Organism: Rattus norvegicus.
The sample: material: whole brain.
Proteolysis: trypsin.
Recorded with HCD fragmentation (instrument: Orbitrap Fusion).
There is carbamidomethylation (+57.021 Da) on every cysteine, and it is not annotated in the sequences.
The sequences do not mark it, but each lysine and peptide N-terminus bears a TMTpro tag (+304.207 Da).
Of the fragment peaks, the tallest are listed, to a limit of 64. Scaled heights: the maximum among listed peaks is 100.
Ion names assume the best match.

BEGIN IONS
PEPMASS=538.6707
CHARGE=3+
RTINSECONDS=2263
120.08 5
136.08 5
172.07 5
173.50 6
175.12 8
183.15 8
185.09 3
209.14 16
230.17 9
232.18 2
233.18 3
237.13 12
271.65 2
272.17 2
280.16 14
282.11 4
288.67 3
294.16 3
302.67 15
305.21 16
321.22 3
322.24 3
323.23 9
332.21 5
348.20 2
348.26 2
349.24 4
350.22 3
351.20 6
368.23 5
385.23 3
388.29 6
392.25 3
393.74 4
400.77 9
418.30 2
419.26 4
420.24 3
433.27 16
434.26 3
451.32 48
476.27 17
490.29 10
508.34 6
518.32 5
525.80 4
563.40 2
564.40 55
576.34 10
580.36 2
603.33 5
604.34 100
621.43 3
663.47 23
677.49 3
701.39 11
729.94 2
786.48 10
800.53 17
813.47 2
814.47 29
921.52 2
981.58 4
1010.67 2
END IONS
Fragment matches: 172.07 [int. GN], 209.14 [int. HV-28], 237.13 [int. HV], 305.21 [intact tag], 348.20 [int. PIH], 350.22 [int. IHV], 400.77 [y4^2+], 433.27 [b1], 451.32 [y1], 476.27 [b6^2+], 490.29 [b2], 525.80 [b7^2+], 564.40 [y2], 576.34 [a3], 604.34 [b3], 663.47 [y3], 701.39 [b4], 786.48 [a5], 800.53 [y4], 814.47 [b5], 1010.67 [y6]
Likeliest peptide: QGNPIHVLK
Probability correct: 99%
Modifications: only the fixed ones
Molecular formula: C61[13C]14H126N16[15N]4O18
Calculated monoisotopic mass: 1612.9910 Da
Precursor mass error: -0.5 ppm
Bond coverage: 8 of 8
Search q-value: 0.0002
Protein: Angio-associated, migratory cell protein (Aamp, G3V7V2)
Location: 247-255
Taxon: Rattus norvegicus
Precursor neutral mass: 1612.990 Da
Residues the ladder does not order: none